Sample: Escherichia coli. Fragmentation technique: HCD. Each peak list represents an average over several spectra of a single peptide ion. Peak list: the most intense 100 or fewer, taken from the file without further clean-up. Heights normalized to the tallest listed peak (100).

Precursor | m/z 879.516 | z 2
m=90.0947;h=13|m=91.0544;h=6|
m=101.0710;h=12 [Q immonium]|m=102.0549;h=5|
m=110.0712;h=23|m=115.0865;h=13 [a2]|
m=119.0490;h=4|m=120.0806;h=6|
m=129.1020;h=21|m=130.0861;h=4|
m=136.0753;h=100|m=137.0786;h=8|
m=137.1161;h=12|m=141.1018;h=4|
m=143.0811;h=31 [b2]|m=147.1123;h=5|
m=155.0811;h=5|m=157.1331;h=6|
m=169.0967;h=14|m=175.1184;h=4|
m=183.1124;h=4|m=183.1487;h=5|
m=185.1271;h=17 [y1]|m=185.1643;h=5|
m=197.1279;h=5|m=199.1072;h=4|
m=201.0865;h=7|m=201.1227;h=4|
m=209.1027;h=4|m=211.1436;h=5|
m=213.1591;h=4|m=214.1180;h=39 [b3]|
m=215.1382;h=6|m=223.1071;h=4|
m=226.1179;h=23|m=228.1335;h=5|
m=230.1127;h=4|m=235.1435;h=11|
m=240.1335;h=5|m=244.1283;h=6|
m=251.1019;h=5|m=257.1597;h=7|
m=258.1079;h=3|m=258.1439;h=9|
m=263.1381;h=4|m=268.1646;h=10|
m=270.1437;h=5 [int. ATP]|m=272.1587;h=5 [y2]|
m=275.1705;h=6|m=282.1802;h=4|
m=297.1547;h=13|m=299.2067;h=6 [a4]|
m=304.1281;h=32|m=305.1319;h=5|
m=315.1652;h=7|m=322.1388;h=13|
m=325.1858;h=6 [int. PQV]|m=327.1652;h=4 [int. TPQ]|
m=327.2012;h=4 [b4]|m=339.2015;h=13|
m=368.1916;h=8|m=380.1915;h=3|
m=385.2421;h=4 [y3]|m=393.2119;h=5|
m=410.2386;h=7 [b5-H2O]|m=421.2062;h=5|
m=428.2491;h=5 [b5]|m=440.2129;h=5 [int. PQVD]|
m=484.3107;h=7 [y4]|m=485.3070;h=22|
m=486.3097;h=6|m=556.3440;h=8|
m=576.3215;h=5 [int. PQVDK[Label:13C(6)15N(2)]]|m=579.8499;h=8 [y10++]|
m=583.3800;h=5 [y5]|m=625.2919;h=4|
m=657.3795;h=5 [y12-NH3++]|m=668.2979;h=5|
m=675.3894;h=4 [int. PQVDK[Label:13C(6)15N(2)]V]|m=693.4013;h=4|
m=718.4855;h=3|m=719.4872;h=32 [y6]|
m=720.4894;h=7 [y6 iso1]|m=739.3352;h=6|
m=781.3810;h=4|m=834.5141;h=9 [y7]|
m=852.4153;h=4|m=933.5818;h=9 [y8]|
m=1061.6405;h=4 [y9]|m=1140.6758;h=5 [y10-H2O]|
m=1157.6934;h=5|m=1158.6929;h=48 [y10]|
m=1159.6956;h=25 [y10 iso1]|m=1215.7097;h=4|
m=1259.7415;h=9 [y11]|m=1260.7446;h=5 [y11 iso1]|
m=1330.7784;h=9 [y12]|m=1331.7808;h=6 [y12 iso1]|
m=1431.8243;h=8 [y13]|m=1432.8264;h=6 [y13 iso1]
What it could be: {"AAALTATPQVDK[Label:13C(6)15N(2)]VVLSR[Label:13C(6)15N(4)]": 0.99}
Mods: a heavy SILAC label on K12 and a heavy SILAC label on R17 | Calculated mass: 1757.0166 Da | From protein: Isochorismate synthase EntC (entC, P0AEJ2) | Species: Escherichia coli | Residues whose order the peaks leave open: none